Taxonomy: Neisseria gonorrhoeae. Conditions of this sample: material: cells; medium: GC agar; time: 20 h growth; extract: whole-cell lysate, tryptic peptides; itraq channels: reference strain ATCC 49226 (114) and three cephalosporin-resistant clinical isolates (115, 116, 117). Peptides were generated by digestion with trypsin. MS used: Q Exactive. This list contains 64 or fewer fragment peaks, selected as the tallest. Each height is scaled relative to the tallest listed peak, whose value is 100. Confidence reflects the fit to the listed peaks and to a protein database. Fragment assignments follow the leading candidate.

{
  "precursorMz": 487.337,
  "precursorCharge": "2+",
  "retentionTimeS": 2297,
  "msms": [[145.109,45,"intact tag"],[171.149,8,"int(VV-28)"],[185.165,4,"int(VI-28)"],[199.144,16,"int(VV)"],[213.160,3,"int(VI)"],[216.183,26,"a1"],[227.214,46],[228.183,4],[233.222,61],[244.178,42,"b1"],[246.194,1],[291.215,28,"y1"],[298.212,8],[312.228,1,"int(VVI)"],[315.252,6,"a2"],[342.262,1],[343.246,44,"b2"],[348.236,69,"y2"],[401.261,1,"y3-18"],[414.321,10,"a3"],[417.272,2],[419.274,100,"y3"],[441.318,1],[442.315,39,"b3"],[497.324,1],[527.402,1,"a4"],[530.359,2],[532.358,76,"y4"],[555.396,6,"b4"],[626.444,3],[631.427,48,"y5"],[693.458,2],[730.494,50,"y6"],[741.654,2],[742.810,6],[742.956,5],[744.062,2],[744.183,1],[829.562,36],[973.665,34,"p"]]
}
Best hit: [+144.1021]-VVVIAGK[+144.1021] - firm, 99%
Modifications: an iTRAQ 4-plex tag on the N-terminus and an iTRAQ 4-plex tag on K7
Calculated monoisotopic mass: 972.6575 Da
Matched intensity: 78%
Bonds covered: 6 of 6
From protein: Large ribosomal subunit protein uL24 (rplX, Q5F5T8)